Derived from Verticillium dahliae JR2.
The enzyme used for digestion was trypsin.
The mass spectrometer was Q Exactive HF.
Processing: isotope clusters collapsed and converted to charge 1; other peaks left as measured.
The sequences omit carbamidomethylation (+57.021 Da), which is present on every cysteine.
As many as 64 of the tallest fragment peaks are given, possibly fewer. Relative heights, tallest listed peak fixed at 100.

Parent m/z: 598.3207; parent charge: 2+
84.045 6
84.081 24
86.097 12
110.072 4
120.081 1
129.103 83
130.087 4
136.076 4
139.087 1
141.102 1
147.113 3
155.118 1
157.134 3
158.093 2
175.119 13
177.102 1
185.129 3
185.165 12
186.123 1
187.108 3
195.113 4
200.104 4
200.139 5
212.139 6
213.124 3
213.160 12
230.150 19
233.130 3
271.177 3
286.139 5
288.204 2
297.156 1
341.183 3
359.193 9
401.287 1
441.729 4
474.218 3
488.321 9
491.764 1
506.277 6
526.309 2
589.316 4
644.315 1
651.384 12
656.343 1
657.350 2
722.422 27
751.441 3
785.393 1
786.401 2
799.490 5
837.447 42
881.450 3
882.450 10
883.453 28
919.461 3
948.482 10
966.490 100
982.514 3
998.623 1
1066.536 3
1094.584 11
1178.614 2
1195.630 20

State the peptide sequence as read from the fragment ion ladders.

With a charge of 2+, the precursor at m/z 598.3207 amounts to 1194.627 Da as a neutral molecule.

For the y series, read from the C-terminus and start from water plus a proton (19.018):
y1 175.119: +156.101 = R
y2 288.204: +113.085 = L/I
y3 401.287: +113.083 = L/I
y4 488.321: +87.034 = S
y5 651.384: +163.063 = Y
y6 722.422: +71.038 = A
y7 837.447: +115.025 = D
y8 966.490: +129.043 = E
y9 1094.584: +128.094 = K
What is left from the last y ion to MH+: 101.05 = T

b series from the N-terminal end, starting value H+ (1.007):
b2 230.150: +229.143 = tentatively K + T, order unknown
b3 359.193: +129.043 = E
b4 474.218: +115.025 = D

Answer: the peptide is TKEDAYSIIR, with calculated mass 1194.624 Da. The mass differences alone cannot distinguish L from I.

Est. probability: 0.99
Annotated peaks:
175.119  y1 +R
288.204  y2 +I
401.287  y3 +I
488.321  y4 +S
651.384  y5 +Y
722.422  y6 +A
837.447  y7 +D
966.490  y8 +E
1094.584  y9 +K
230.150  b2 +TK
359.193  b3 +E
474.218  b4 +D
158.093  y1-NH3
271.177  y2-NH3
948.482  y8-H2O
212.139  b2-H2O
213.124  b2-NH3
341.183  b3-H2O
589.316  precursor-H2O^2
1195.630  precursor
84.045  Imm-E-H2O
84.081  Imm-K-NH3
86.097  Imm-L/I
136.076  Imm-Y